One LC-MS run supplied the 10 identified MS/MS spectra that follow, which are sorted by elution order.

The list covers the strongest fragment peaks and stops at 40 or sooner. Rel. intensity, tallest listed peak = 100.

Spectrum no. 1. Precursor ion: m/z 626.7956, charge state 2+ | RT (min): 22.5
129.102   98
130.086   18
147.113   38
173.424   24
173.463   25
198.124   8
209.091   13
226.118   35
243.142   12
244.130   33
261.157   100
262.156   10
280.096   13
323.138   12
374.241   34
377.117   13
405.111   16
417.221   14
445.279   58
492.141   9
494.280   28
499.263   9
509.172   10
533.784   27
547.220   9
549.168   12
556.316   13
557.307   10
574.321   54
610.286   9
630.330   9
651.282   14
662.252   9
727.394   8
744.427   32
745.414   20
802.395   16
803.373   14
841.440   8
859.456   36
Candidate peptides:
1) NC[Trioxidation]KDGLEALNK 90%
Order not fixed by the main ion series: N1-C2, G5-L6
Assigned peaks:
147.113 → y(1)
261.157 → y(2)
374.241 → y(3)
445.279 → y(4)
574.321 → y(5)
744.427 → y(7)
859.456 → y(8)
494.280 → y(9)^2
509.172 → b(4)
129.102 → y(1)-H2O
130.086 → y(1)-NH3
244.130 → y(2)-NH3
556.316 → y(5)-H2O
727.394 → y(7)-NH3
841.440 → y(8)-H2O
377.117 → b(3)-NH3
492.141 → b(4)-NH3
549.168 → b(5)-NH3
662.252 → b(6)-NH3
280.096 → int. C[Trioxidation]K

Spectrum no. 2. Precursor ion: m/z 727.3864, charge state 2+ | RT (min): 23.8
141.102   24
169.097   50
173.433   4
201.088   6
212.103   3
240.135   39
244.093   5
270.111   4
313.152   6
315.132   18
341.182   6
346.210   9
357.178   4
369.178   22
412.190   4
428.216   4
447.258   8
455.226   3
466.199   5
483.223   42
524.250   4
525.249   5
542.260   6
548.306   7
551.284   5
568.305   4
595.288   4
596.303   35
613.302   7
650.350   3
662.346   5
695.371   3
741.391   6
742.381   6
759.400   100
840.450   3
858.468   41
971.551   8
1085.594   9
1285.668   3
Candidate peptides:
1) [Delta:H(2)C(2)]-AAAENIVPNTTGAAK 90%
Order not fixed by the main ion series: A1-A2, G12-K15
Assigned peaks:
346.210 → y(4)
447.258 → y(5)
548.306 → y(6)
662.346 → y(7)
759.400 → y(8)
858.468 → y(9)
971.551 → y(10)
1085.594 → y(11)
1285.668 → y(13)
169.097 → b(2)
240.135 → b(3)
369.178 → b(4)
483.223 → b(5)
596.303 → b(6)
695.371 → b(7)
741.391 → y(8)-H2O
742.381 → y(8)-NH3
840.450 → y(9)-H2O
466.199 → b(5)-NH3
141.102 → a(2)
341.182 → a(4)
455.226 → a(5)
201.088 → int. AE
212.103 → int. PN
244.093 → int. EN
313.152 → int. PNT
315.132 → int. AEN
357.178 → int. ENI
428.216 → int. AENI
542.260 → int. PNTTGA

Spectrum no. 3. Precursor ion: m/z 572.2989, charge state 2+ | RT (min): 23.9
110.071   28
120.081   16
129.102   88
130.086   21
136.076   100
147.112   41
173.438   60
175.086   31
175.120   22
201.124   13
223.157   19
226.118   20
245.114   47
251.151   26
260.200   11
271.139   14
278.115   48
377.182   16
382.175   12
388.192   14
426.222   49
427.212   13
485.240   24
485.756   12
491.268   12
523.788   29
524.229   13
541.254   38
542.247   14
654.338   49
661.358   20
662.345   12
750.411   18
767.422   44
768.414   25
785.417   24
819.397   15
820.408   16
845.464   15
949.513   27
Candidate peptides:
1) GGYVLIN[Deamidated]NHR 95%
Order not fixed by the main ion series: G1-Y3, N8-H9
Assigned peaks:
175.120 → y(1)
426.222 → y(3)
541.254 → y(4)
654.338 → y(5)
767.422 → y(6)
278.115 → b(3)
377.182 → b(4)
485.240 → b(9)^2
524.229 → y(4)-NH3
110.071 → imm. H
136.076 → imm. Y

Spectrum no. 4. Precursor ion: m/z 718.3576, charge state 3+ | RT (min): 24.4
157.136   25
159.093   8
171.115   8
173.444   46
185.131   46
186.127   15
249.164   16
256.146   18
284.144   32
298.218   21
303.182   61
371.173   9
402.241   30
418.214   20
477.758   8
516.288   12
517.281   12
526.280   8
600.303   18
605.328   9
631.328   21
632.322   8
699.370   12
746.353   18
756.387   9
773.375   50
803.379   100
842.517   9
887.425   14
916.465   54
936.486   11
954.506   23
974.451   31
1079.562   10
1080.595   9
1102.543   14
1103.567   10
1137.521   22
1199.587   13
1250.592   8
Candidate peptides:
1) TPKKEDPASPWLGDNVN[Deamidated]AGR 90%
Order not fixed by the main ion series: T1-D6, P7-S9, A18-R20
Assigned peaks:
303.182 → y(3)
418.214 → y(4)
517.281 → y(5)
631.328 → y(6)
746.353 → y(7)
803.379 → y(8)
916.465 → y(9)
1102.543 → y(10)
1199.587 → y(11)
600.303 → y(11)^2
699.370 → b(6)
954.506 → b(9)
477.758 → b(9)^2
526.280 → b(10)^2
936.486 → b(9)-H2O
171.115 → a(2)
256.146 → int. PW-CO
284.144 → int. PW
159.093 → imm. W

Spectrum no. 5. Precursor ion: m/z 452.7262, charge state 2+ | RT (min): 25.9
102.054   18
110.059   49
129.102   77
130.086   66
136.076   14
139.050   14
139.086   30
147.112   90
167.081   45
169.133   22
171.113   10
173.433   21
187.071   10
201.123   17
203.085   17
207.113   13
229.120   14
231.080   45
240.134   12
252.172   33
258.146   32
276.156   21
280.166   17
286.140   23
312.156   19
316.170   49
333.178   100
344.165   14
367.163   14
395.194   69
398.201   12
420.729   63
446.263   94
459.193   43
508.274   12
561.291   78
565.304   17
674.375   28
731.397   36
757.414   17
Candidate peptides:
1) [Delta:H(2)C(2)]-M[Oxidation]GLDIGEK 90%
Order not fixed by the main ion series: none
Assigned peaks:
147.112 → y(1)
276.156 → y(2)
333.178 → y(3)
446.263 → y(4)
561.291 → y(5)
674.375 → y(6)
731.397 → y(7)
231.080 → b(2)
344.165 → b(3)
459.193 → b(4)
129.102 → y(1)-H2O
130.086 → y(1)-NH3
258.146 → y(2)-H2O
167.081 → b(2)-CH4SO
280.166 → b(3)-CH4SO
395.194 → b(4)-CH4SO
565.304 → b(6)-CH4SO
203.085 → a(2)
316.170 → a(3)
420.729 → precursor-CH4SO^2
171.113 → int. GL
187.071 → int. GE
201.123 → int. LD-CO
229.120 → int. LD
286.140 → int. GLD
102.054 → imm. E

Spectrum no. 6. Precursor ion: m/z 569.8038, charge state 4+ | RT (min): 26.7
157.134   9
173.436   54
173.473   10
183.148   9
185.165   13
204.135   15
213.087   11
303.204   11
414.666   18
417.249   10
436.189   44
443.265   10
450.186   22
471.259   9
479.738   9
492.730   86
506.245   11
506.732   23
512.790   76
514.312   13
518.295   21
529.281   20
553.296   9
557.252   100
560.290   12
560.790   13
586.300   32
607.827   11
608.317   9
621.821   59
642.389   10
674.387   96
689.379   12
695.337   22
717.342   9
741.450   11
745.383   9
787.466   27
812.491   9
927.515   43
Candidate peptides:
1) IKHFYPDGVNAM[Oxidation]VIGVTNVGK picked at isotope +1 99%
Order not fixed by the main ion series: I1-Y5, D7-G8, G15-V16, G20-K21
Assigned peaks:
204.135 → y(2)
303.204 → y(3)
417.249 → y(4)
518.295 → y(5)
674.387 → y(7)
787.466 → y(8)
745.383 → y(15)^2
689.379 → b(5)
479.738 → b(8)^2
529.281 → b(9)^2
586.300 → b(10)^2
621.821 → b(11)^2
695.337 → b(12)^2

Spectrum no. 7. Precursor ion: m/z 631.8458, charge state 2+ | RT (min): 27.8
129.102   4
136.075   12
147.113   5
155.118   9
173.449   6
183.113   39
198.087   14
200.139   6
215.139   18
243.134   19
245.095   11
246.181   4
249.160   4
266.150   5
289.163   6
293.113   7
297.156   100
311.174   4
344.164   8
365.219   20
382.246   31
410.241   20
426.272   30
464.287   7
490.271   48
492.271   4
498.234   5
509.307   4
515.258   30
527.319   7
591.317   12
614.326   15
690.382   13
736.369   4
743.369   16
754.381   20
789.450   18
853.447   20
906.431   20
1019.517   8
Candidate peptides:
1) [Delta:H(2)C(2)]-VGNIVYTPM[Oxidation]VK 85%
Order not fixed by the main ion series: V1-G2, P8-M9
Assigned peaks:
147.113 → y(1)
246.181 → y(2)
490.271 → y(4)
591.317 → y(5)
754.381 → y(6)
853.447 → y(7)
183.113 → b(2)
297.156 → b(3)
410.241 → b(4)
509.307 → b(5)
129.102 → y(1)-H2O
426.272 → y(4)-CH4SO
527.319 → y(5)-CH4SO
690.382 → y(6)-CH4SO
736.369 → y(6)-H2O
789.450 → y(7)-CH4SO
155.118 → a(2)
382.246 → a(4)
245.095 → int. PM[Oxidation]
344.164 → int. PM[Oxidation]V
136.075 → imm. Y

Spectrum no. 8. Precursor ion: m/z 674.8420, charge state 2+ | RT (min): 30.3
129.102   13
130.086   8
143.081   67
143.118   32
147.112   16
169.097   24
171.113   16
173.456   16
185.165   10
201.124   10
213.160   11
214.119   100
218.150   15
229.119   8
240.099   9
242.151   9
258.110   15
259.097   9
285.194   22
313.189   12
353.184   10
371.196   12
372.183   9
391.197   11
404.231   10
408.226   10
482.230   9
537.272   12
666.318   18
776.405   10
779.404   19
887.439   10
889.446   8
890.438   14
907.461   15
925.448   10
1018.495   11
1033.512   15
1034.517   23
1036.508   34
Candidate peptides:
1) AAAVEQLEEW[Trp->Kynurenin]AK 90%
Order not fixed by the main ion series: none
Assigned peaks:
147.112 → y(1)
218.150 → y(2)
408.226 → y(3)
537.272 → y(4)
666.318 → y(5)
779.404 → y(6)
907.461 → y(7)
1036.508 → y(8)
143.081 → b(2)
214.119 → b(3)
313.189 → b(4)
129.102 → y(1)-H2O
130.086 → y(1)-NH3
201.124 → y(2)-NH3
391.197 → y(3)-NH3
889.446 → y(7)-H2O
890.438 → y(7)-NH3
1018.495 → y(8)-H2O
285.194 → a(4)
143.118 → int. AV-CO
171.113 → int. AV
229.119 → int. VE
240.099 → int. EQ-H2O
242.151 → int. QL
258.110 → int. EQ
259.097 → int. EE
353.184 → int. EQL-H2O
371.196 → int. EQL

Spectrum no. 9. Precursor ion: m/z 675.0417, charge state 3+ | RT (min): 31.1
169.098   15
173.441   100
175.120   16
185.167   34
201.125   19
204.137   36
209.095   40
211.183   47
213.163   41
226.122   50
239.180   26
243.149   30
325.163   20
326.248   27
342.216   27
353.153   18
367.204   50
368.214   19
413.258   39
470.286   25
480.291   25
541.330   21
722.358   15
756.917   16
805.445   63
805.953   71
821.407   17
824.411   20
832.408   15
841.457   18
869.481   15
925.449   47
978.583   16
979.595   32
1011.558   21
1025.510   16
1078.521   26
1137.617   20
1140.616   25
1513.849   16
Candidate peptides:
1) NKVAPPFKEAAFEILYGK picked at isotope +1 99%
Order not fixed by the main ion series: N1-K2, P6-K8, F12-I14, G17-K18
Assigned peaks:
204.137 → y(2)
367.204 → y(3)
480.291 → y(4)
869.481 → y(7)
1140.616 → y(10)
756.917 → y(13)^2
805.445 → y(14)^2
243.149 → b(2)
342.216 → b(3)
413.258 → b(4)
1011.558 → b(9)
226.122 → b(2)-NH3
470.286 → int. PPFK
805.953 → y(14)^2 iso1

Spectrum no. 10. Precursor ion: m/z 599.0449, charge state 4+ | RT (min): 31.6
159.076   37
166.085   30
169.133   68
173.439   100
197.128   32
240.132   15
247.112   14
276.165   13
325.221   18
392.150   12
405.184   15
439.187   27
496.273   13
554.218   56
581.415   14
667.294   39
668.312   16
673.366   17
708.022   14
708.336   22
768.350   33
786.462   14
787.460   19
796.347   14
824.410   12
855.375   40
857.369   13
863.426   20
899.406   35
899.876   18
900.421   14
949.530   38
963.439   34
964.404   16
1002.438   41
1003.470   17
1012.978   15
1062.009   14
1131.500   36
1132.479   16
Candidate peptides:
1) TGLPVKFDEFKEFSTLDM[Dioxidation]EK 90%
Order not fixed by the main ion series: T1-G2, L3-P4, F7-K11, M18-K20
Assigned peaks:
439.187 → y(3)
554.218 → y(4)
667.294 → y(5)
768.350 → y(6)
855.375 → y(7)
1002.438 → y(8)
1131.500 → y(9)
899.406 → y(14)^2
963.439 → y(15)^2
1012.978 → y(16)^2
159.076 → b(2)
325.221 → int. PVK
392.150 → int. LDM[Dioxidation]

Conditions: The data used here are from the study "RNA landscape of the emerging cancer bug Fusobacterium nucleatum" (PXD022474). The sample derives from Fusobacterium nucleatum subsp. nucleatum ATCC 23726. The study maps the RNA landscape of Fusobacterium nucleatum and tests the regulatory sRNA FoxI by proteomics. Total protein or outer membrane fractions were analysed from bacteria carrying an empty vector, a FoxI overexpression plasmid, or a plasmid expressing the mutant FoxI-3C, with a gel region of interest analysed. Experimental condition: strain: ATCC 23726. Digestion: trypsin. The mass spectrometer used was Orbitrap Fusion, with HCD as the fragmentation method.